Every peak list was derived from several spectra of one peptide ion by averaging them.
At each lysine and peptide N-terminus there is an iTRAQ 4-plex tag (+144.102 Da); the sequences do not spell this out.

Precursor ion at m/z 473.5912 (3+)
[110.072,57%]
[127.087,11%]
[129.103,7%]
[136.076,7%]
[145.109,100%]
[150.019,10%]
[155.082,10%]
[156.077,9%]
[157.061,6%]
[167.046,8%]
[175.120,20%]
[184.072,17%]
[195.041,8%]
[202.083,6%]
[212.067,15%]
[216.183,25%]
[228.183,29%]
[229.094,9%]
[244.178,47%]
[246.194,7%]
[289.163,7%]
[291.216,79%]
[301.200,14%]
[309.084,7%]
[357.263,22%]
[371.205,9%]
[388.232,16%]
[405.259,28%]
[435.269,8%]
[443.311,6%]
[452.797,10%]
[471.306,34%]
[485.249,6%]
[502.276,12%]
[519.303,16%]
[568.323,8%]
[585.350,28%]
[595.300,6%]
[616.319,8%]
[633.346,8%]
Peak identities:
m/z 291.216: y1 +K
m/z 405.259: y2 +N
m/z 519.303: y3 +N
m/z 633.346: y4 +N
m/z 244.178: b1 +V
m/z 357.263: b2 +L
m/z 471.306: b3 +N
m/z 585.350: b4 +N
m/z 388.232: y2-17
m/z 502.276: y3-17
m/z 616.319: y4-17
m/z 568.323: b4-17
m/z 216.183: a1
m/z 443.311: a3
m/z 184.072: int. NS-18
m/z 202.083: int. NS
m/z 229.094: int. NN
m/z 145.109: intact tag
Proposed sequence: VLNNNSNNNK
Conf.: very strong, 99%
Molecular formula: C52[13C]6H99N19[15N]2O20
Monoisotopic mass: 1417.7517 Da
Bonds covered: 8 of 9

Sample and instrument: The sample material stems from Plasmodium falciparum. Peptides were fragmented with HCD.